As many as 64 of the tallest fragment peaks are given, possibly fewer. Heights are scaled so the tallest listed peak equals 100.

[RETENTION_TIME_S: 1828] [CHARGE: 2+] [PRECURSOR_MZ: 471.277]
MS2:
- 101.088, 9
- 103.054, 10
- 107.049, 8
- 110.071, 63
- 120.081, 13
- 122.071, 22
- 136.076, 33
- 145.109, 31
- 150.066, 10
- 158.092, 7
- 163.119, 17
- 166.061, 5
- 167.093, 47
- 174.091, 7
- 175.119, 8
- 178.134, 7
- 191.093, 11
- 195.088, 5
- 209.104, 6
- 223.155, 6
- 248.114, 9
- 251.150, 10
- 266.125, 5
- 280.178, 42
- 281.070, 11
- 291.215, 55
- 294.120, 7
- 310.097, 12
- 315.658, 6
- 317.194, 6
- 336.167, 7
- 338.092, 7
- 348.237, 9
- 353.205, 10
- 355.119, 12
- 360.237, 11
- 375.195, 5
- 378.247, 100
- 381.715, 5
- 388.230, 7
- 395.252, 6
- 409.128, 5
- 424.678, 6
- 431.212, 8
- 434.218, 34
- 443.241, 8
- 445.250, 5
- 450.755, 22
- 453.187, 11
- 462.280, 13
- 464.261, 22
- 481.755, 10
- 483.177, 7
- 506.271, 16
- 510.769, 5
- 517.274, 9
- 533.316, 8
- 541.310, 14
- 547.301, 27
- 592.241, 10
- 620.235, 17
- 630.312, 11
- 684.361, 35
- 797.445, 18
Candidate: (+144.10)-LHIMAGR (confidence 98%)
PTMs: an iTRAQ 4-plex tag on the N-terminus | Molecular formula: C38[13C]3H72N13[15N]O9S | Intensity explained: 21% | Bonds covered: 4 of 6 | Observed mass: 940.539 Da | Order taken from the database: M4-G6
Fragment matches: 110.071 imm. H | 684.361 y6 | 434.218 y4 | 145.109 tag ion | 547.301 y5 | 175.119 y1 | 158.092 y1-NH3 | 395.252 b2

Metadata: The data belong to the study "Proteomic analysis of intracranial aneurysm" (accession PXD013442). Sample: Homo sapiens. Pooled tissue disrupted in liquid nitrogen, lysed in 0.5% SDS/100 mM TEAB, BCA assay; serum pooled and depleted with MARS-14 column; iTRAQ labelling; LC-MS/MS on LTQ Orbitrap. Sample details: material: brain vessel tissue; groups in itraq mix: control and three intracranial aneurysm subgroups (pooled). Proteolytic enzyme: trypsin. The measurements used LTQ Orbitrap as the mass spectrometer and HCD for fragmentation.